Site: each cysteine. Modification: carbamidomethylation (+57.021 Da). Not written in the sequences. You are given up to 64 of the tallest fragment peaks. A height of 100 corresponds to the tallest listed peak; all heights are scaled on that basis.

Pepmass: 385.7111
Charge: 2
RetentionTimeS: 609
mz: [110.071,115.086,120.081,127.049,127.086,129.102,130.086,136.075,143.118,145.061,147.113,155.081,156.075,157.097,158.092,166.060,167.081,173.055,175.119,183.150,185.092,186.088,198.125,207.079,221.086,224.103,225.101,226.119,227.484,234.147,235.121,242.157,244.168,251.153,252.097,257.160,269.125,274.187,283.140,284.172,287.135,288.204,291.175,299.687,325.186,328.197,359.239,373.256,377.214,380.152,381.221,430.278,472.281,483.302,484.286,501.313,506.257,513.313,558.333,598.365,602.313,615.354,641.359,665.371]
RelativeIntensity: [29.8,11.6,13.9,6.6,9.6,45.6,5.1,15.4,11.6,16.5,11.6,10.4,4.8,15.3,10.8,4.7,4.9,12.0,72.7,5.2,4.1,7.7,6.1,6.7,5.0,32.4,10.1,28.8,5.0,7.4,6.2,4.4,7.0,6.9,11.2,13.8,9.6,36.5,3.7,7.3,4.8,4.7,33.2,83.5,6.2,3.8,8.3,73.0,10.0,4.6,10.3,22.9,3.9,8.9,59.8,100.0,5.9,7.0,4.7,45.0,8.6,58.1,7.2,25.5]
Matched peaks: 175.119 is y1 +R, 274.187 is y2 +V, 373.256 is y3 +V, 501.313 is y4 +Q, 598.365 is y5 +P, 299.687 is y5 2+, 328.197 is y6 2+ +G, 173.055 is b2 +DG, 158.092 is y1-NH3, 257.160 is y2-NH3, 483.302 is y4-H2O, 484.286 is y4-NH3, 291.175 is y5-NH3 2+, 252.097 is b3-H2O, 380.152 is b4-H2O, 145.061 is a2, 127.086 is GP-CO internal, 155.081 is GP internal, 198.125 is PQ-CO internal, 226.119 is PQ internal, 283.140 is GPQ internal, 325.186 is PQV internal
Best candidate: DGPQVVR [99%]
Mods: none
Error: -0.8 ppm
Intensity explained: 57%
Bonds covered: 6 of 6
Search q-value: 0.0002
Observed mass: 769.408 Da

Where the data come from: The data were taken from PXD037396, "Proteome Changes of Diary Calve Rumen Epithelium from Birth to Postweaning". Biological source: Bos taurus. Conditions of this sample: strain: Holstein; material: rumen epithelium. Peptides were generated by digestion with trypsin. Acquisition: HCD on Q Exactive HF.